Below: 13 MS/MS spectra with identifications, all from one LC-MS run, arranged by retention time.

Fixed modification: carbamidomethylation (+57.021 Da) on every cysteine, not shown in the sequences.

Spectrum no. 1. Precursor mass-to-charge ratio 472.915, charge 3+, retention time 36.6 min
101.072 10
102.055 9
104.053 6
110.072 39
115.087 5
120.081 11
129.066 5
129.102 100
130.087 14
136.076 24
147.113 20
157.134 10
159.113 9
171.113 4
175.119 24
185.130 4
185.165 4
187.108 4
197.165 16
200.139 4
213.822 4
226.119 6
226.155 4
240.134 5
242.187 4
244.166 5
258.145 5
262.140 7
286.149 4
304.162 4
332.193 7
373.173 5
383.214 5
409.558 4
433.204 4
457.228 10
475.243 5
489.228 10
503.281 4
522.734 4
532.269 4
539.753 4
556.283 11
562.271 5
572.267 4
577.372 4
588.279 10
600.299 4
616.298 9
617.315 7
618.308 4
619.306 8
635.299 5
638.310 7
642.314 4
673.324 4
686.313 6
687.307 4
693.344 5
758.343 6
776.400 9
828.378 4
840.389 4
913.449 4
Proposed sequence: KIPTHM[Oxidation]DFVGQK
Conf.: 99%
Calculated mass: 1415.7231 Da
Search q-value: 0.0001
Peak annotations: 129.102 y1-H2O, 110.072 imm. H, 147.113 y1, 130.087 y1-NH3, 120.081 imm. F, 556.283 y10-CH4SO^2+, 588.279 y10^2+, 489.228 y8^2+, 101.072 imm. Q, 457.228 y8-CH4SO^2+, 332.193 y3, 104.053 imm. M, 258.145 y2-NH3, 913.449 y8-CH4SO, 840.389 y7, 242.187 b2, 539.753 y9^2+

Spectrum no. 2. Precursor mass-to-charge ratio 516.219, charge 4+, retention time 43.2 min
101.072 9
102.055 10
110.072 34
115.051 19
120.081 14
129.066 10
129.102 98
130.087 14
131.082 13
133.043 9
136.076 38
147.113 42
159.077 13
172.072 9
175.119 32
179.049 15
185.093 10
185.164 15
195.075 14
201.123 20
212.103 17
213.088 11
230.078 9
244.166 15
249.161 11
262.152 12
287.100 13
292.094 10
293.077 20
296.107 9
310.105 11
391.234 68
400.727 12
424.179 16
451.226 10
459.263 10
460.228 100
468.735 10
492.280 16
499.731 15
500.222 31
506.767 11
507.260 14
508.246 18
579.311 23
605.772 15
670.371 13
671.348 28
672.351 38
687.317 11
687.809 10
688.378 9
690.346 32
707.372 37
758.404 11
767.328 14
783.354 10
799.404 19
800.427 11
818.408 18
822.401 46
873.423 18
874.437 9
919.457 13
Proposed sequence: GGGDIECYNCHETGHISR
Conf.: 99%
Calculated mass: 2060.8429 Da
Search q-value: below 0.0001
Peak annotations: 460.228 y8-NH3^2+, 136.076 imm. Y, 110.072 imm. H, 175.119 y1, 115.051 b2, 799.404 y7, 605.772 y10^2+, 767.328 y12^2+, 287.100 b4, 670.371 y6, 262.152 y2, 687.317 y11^2+, 102.055 imm. E, 468.735 y8^2+, 133.043 imm. C(cam), 230.078 int(GGD), 172.072 b3

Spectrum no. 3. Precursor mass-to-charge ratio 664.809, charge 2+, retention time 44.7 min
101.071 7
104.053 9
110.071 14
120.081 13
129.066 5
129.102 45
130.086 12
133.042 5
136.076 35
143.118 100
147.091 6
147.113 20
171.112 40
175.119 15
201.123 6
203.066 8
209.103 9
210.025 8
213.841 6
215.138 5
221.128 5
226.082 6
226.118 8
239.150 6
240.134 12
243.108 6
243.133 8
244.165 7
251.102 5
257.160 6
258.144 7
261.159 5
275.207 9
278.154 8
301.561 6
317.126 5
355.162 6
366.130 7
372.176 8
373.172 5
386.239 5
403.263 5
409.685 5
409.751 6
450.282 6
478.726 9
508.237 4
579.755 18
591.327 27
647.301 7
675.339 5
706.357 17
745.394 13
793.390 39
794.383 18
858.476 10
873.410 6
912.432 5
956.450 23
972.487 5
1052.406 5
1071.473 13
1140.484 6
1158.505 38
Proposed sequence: GISDYSDGMQKK
Conf.: 99%
Calculated mass: 1327.6078 Da
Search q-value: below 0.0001
Peak annotations: 143.118 a2, 129.102 y1-H2O, 171.112 b2, 793.390 y7, 1158.505 y10, 136.076 imm. Y, 591.327 y5, 956.450 y8, 147.113 y1, 579.755 y10^2+, 706.357 y6, 1071.473 y9, 240.134 b3-H2O, 130.086 y1-NH3, 275.207 y2, 478.726 y8^2+, 104.053 imm. M, 203.066 int(SD), 101.071 imm. Q, 258.144 b3, 366.130 int(SDY), 1140.484 y10-H2O, 355.162 b4-H2O, 201.123 int(IS), 257.160 int(QK), 403.263 y3, 251.102 int(YS), 373.172 b4, 317.126 int(GMQ), 386.239 y3-NH3

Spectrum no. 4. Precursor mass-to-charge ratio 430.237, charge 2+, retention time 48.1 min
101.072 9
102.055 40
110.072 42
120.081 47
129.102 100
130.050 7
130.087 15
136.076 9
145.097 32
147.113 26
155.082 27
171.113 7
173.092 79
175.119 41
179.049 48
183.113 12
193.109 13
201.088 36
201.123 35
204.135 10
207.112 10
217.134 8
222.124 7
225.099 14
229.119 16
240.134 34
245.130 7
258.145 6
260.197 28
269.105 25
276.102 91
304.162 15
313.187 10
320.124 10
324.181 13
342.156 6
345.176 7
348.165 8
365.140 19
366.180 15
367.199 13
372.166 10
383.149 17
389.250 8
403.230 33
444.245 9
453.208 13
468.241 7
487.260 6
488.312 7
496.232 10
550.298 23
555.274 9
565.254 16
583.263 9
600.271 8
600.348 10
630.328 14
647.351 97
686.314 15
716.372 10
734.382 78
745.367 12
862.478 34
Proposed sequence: FSHLDLK
Conf.: 90%
Calculated mass: 858.4600 Da
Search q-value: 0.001
Peak annotations: 129.102 y1-H2O, 120.081 imm. F, 110.072 imm. H, 260.197 y2, 147.113 y1, 130.087 y1-NH3, 372.166 b3, 313.187 y5^2+, 207.112 a2, 488.312 y4

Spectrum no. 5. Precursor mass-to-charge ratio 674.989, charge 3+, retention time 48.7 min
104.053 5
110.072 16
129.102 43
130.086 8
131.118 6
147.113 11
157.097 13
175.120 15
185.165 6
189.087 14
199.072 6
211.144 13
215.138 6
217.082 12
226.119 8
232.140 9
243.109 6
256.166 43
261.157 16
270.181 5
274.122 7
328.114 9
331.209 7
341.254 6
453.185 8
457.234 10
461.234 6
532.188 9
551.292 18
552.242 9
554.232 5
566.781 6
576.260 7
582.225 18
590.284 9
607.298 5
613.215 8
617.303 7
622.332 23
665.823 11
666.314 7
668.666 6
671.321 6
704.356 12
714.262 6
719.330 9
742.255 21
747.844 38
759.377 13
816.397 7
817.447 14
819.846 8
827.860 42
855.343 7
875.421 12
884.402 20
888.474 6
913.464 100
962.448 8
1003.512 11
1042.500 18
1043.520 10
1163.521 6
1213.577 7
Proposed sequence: VGVLCGGGSGHEPGHAGYVGR
Conf.: 99%
Calculated mass: 2021.9490 Da
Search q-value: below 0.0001
Peak annotations: 913.464 y9, 256.166 b3, 129.102 a2, 827.860 y17^2+, 747.844 y16^2+, 622.332 y6, 884.402 y18^2+, 551.292 y5, 1042.500 y10, 110.072 imm. H, 175.120 y1, 157.097 b2, 457.234 y9^2+, 590.284 y11^2+, 719.330 y15^2+, 232.140 y2, 962.448 y20^2+, 274.122 int(LC), 331.209 y3, 270.181 int(GVL)
Probable co-eluting peptide: DTEDALKDAENK/2 at m/z 674.82, with 147.113 y1, 217.082 b2, 261.157 y2, 461.234 y4, 532.188 b5, 576.260 y5, 704.356 y6, 888.474 y8

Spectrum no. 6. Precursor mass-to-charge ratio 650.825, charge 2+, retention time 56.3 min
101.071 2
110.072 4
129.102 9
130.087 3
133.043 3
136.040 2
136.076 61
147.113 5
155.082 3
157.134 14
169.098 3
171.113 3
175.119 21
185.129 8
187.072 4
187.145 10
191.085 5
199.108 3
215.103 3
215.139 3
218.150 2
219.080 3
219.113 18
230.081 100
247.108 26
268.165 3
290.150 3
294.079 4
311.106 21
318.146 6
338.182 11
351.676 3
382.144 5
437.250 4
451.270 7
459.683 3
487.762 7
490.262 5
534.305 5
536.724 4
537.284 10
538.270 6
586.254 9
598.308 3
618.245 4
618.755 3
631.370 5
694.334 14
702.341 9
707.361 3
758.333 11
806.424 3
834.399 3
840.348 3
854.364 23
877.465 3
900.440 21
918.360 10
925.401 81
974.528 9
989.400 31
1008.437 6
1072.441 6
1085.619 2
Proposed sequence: AITDPTPDSEVR
Conf.: 90%
Calculated mass: 1299.6307 Da
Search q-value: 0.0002
Peak annotations: 900.440 y8, 175.119 y1, 157.134 a2, 702.341 y6, 185.129 b2, 490.262 y4, 268.165 b3-H2O, 351.676 y6^2+

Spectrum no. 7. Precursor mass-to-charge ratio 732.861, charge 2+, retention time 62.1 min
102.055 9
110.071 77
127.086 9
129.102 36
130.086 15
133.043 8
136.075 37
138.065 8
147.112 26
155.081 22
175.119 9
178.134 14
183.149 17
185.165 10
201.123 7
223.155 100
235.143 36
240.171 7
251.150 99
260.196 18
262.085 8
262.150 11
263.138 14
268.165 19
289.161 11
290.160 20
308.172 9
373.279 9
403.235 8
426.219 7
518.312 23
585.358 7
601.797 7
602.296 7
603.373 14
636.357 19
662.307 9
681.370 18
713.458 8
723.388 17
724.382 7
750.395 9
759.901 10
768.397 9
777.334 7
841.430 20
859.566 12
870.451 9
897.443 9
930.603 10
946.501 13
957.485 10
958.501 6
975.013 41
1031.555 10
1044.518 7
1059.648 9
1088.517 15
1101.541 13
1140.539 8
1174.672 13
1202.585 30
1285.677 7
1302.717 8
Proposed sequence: YVTGSSFSPLHGGR
Conf.: 90%
Calculated mass: 1463.7157 Da
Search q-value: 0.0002
Peak annotations: 110.071 imm. H, 136.075 imm. Y, 235.143 a2, 1202.585 y12, 636.357 y6, 723.388 y7, 263.138 b2, 1101.541 y11, 289.161 y3, 957.485 y9, 870.451 y8, 175.119 y1, 308.172 int(LHG), 1044.518 y10, 602.296 y12^2+ M+1, 601.797 y12^2+, 426.219 y4

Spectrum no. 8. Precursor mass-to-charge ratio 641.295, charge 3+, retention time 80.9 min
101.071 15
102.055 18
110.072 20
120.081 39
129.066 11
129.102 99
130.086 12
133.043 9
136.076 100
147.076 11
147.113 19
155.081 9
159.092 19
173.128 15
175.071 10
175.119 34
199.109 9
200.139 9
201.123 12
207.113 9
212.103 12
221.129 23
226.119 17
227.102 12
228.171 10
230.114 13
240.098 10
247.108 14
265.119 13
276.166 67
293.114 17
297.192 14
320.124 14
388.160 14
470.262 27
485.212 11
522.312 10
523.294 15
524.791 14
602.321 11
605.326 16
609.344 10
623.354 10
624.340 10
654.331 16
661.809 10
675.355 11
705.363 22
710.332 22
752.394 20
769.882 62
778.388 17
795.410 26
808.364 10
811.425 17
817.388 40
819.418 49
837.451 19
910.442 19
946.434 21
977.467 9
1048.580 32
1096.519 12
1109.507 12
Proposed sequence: QYGGPPPEWDGESPLHR
Conf.: 99%
Calculated mass: 1920.8755 Da
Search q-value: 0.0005
Peak annotations: 136.076 imm. Y, 175.119 y1, 795.410 y7, 710.332 y12^2+, 110.072 imm. H, 159.092 imm. W, 910.442 y8, 102.055 imm. E, 778.388 y7-NH3, 101.071 a1, 388.160 b4-H2O, 212.103 int(GGP), 1096.519 y9, 485.212 b5-H2O, 522.312 y4, 609.344 y5, 661.809 y11^2+, 808.364 b8-H2O

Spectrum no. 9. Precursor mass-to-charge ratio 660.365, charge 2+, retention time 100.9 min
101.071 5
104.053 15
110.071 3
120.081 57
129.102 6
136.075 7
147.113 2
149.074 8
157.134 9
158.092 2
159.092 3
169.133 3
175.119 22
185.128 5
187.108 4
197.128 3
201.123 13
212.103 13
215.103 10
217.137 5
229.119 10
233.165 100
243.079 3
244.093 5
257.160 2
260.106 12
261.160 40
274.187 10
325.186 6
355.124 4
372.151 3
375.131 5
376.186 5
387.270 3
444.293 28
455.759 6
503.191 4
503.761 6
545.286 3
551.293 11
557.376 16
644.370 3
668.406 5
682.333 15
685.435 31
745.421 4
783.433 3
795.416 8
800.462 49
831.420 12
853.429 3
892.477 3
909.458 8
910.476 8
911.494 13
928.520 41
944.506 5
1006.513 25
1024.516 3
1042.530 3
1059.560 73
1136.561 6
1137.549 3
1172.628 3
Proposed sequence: FIMQDQIGIVR
Conf.: 90%
Calculated mass: 1318.7067 Da
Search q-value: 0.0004
Peak annotations: 233.165 a2, 1059.560 y9, 120.081 imm. F, 800.462 y7, 928.520 y8, 261.160 b2, 685.435 y6, 444.293 y4, 175.119 y1, 557.376 y5, 104.053 imm. M, 911.494 y8-NH3, 260.106 int(MQ), 274.187 y2, 455.759 y8-H2O^2+, 668.406 y6-NH3, 101.071 imm. Q, 244.093 int(QD), 375.131 int(MQD), 503.191 int(MQDQ), 1042.530 y9-NH3, 387.270 y3, 783.433 y7-NH3, 372.151 int(QDQ), 257.160 y2-NH3, 158.092 y1-NH3

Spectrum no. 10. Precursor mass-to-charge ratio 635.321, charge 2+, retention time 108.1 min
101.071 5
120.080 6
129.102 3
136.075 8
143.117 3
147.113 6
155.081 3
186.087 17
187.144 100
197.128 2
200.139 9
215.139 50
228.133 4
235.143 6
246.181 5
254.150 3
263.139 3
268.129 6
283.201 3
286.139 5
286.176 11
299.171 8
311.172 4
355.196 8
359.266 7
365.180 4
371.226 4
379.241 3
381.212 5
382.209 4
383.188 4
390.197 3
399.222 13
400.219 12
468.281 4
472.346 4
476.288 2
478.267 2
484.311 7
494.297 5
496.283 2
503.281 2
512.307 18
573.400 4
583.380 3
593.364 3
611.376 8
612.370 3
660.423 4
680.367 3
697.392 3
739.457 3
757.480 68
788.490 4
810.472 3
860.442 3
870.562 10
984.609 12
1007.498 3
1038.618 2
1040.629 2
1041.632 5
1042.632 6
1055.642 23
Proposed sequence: VYFDIEIGGEK
Conf.: 90%
Calculated mass: 1268.6289 Da
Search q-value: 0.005
Peak annotations: 136.075 imm. Y, 147.113 y1, 235.143 a2, 120.080 imm. F, 382.209 a3, 1007.498 y9, 390.197 y4, 860.442 y8, 129.102 y1-H2O, 263.139 b2, 503.281 y5

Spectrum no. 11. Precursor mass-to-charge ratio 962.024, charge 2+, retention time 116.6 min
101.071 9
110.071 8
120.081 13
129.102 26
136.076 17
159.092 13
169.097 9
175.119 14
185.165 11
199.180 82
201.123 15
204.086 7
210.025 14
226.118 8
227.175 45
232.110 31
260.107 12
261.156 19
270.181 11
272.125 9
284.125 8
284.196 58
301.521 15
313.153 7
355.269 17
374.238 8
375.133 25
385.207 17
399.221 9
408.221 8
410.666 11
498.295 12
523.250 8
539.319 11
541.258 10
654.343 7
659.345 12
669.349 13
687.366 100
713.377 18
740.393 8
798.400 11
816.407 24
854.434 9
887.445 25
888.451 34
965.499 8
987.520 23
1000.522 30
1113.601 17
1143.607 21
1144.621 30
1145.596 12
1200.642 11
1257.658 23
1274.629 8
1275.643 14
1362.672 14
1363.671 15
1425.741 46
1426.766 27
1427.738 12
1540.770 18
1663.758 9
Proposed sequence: IIGVDPAGSILAEPSEINK
Conf.: 99%
Calculated mass: 1922.0361 Da
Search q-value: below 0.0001
Peak annotations: 687.366 y6, 199.180 a2, 284.196 b3, 1425.741 y14, 227.175 b2, 1000.522 y9, 129.102 y1-H2O, 887.445 y8, 816.407 y7, 1257.658 y12, 261.156 y2, 713.377 y14^2+, 1540.770 y15, 1113.601 y10, 385.207 int(IGVD), 201.123 int(SI), 669.349 y6-H2O, 498.295 b5, 539.319 int(PAGSIL), 1200.642 y11, 270.181 int(IGV), 798.400 y7-H2O, 541.258 int(PSEIN), 272.125 int(GVD), 169.097 int(PA), 374.238 y3, 226.118 int(PAG), 284.125 int(DPA)
Probable co-eluting peptide: CVDWSMGVVTQGAENLR/2 at m/z 961.44, with 175.119 y1, 260.107 b2, 375.133 b3, 659.345 y6, 888.451 y8, 987.520 y9, 1143.607 y11

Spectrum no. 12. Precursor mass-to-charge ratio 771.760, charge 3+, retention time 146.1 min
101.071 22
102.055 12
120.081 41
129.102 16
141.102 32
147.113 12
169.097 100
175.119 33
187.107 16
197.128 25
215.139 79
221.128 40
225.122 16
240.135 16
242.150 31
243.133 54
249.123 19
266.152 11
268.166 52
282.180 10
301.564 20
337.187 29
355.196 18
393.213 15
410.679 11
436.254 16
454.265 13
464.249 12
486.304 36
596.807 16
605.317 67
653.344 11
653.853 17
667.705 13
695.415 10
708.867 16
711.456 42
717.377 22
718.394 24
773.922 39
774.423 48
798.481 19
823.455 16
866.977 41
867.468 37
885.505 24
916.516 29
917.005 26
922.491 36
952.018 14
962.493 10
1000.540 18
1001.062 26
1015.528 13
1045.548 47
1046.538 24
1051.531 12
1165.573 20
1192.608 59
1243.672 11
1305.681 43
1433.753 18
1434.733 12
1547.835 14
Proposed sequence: ELAPAVSVLQLFCSSPKPTLR
Conf.: 99%
Calculated mass: 2312.2562 Da
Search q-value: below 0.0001
Peak annotations: 169.097 int(AP), 215.139 a2, 1192.608 y10, 243.133 b2, 268.166 int(PAV), 774.423 y13^2+ M+1, 1045.548 y9, 1305.681 y11, 711.456 y6, 866.977 y15^2+, 120.081 imm. F, 773.922 y13^2+, 486.304 y4, 175.119 y1, 141.102 int(AP-CO), 242.150 int(LQ), 916.516 y16^2+, 885.505 y8, 717.377 y12^2+, 101.071 imm. Q, 798.481 y7, 1433.753 y12, 1000.540 y18^2+, 355.196 int(PAVS), 596.807 y10^2+, 708.867 y12-NH3^2+, 240.135 int(APA), 823.455 y14^2+, 225.122 b2-H2O, 187.107 int(VS), 393.213 b4-H2O, 952.018 y17^2+, 454.265 int(PAVSV), 464.249 b5-H2O, 102.055 a1, 653.344 y11^2+, 282.180 int(LAP)

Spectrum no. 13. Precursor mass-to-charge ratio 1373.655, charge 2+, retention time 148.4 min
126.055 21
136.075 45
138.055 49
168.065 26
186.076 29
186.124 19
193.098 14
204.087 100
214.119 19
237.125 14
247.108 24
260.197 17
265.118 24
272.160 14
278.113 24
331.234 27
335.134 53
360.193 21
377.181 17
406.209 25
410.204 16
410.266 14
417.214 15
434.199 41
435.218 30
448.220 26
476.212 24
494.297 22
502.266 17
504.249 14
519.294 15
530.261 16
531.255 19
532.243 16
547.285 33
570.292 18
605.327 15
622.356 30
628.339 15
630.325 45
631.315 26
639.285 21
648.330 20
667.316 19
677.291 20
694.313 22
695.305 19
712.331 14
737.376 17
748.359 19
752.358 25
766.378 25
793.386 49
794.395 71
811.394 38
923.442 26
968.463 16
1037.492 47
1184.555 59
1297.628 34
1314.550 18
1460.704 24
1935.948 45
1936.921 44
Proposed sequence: YTIGYNVPSYQYLFNEGDQYALK
Conf.: 99%
Calculated mass: 2745.2962 Da
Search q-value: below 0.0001
Peak annotations: 794.395 y7, 1184.555 y10, 335.134 int(GYN), 793.386 b7-H2O, 1037.492 y9, 136.075 imm. Y, 811.394 b7, 1297.628 y11, 435.218 b4, 622.356 y5, 331.234 y3, 448.220 int(IGYN), 923.442 y8, 752.358 int(PSYQYL), 476.212 int(PSYQ), 278.113 int(YN), 247.108 b2-H2O, 265.118 b2, 1460.704 y12, 694.313 b6-H2O, 494.297 y4, 360.193 b3-H2O, 695.305 b6-NH3, 214.119 int(NV), 186.124 int(NV-CO), 260.197 y2, 737.376 y6, 377.181 int(YNV), 968.463 y16^2+, 605.327 y5-NH3, 417.214 b4-H2O, 272.160 int(TIG), 237.125 a2, 712.331 b6, 504.249 int(LFNE)

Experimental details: Taxonomy: Dreissena rostriformis bugensis. Cleavage enzyme: trypsin. Mass spectrometer: Q Exactive HF-X.